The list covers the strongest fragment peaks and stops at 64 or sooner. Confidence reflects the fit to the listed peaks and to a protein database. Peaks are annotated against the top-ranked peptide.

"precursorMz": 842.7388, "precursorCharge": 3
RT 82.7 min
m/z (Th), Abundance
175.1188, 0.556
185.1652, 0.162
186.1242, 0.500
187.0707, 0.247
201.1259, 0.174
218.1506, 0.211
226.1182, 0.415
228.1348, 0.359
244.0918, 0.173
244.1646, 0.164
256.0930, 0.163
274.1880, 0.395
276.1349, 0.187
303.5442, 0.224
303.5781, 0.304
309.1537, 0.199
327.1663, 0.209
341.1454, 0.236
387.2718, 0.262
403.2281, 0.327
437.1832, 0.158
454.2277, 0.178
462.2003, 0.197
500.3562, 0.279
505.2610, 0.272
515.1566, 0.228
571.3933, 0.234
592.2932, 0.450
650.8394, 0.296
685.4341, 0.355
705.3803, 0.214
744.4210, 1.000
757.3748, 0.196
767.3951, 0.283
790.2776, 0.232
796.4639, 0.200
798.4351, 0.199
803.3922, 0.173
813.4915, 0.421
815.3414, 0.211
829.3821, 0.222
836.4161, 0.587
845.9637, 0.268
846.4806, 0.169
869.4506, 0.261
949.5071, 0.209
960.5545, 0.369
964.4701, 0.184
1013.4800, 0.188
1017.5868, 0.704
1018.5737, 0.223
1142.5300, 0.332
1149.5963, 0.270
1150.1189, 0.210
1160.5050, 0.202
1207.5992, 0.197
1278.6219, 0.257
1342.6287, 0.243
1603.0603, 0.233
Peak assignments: y1 +R = 175.1188, y2 +V = 274.1880, y3 +I = 387.2718, y4 +L = 500.3562, y5 +A = 571.3933, y6 +N = 685.4341, y7 +Q = 813.4915, y8 +F = 960.5545, y9 +G = 1017.5868, b4 = 515.1566, b6 +QF = 790.2776, b9 +EKL = 1160.5050, y7-17 = 796.4639
Shortlist:
1) (-17.03)-QNC(+71.04)DQFEKLGEYGFQNALIVR	very high
Monoisotopic mass: 2525.2009 Da
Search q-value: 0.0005
Protein match: Albumin (ALB, P02769)
Protein positions: 413-433
Organism: Bos taurus
Neutral mass: 2525.195 Da
Residues the ladder does not order: Q1-D4, Q5-F6, E7-L9, G10-Y12

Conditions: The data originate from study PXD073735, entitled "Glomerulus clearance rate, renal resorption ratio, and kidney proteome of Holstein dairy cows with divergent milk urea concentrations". Species of origin: Bos taurus. Sample details: strain: German Holstein; material: kidney cortex and medulla; medium: total mixed ration, 15% crude protein. Digested with trypsin. These spectra were measured on Q Exactive HF.